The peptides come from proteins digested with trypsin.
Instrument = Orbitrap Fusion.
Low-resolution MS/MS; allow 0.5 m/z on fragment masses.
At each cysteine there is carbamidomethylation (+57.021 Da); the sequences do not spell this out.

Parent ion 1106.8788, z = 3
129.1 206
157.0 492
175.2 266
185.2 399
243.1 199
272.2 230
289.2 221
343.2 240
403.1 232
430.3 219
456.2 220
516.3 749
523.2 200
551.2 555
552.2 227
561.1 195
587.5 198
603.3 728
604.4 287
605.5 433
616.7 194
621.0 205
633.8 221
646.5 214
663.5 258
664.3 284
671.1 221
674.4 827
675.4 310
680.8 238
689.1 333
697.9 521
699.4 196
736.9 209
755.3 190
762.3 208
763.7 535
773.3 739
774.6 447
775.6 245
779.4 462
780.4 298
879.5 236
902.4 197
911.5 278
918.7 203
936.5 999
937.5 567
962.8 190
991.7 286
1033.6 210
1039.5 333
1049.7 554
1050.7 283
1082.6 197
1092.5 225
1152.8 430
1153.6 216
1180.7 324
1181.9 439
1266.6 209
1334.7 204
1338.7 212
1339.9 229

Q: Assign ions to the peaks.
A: 175.2 y1, 185.2 b2, 456.2 b9++, 516.3 y5, 603.3 y6, 604.4 y6 iso1, 633.8 b12++, 674.4 y7, 675.4 y7 iso1, 697.9 b13++, 763.7 b14++, 773.3 y8, 911.5 b9, 936.5 y9, 937.5 y9 iso1, 1039.5 b10, 1049.7 y10, 1050.7 y10 iso1, 1180.7 y11, 1266.6 b12, 1338.7 y13

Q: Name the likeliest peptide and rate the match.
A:
#1 AITSSQGEHQINQMALSPSGTMLYVASGNAVR	firm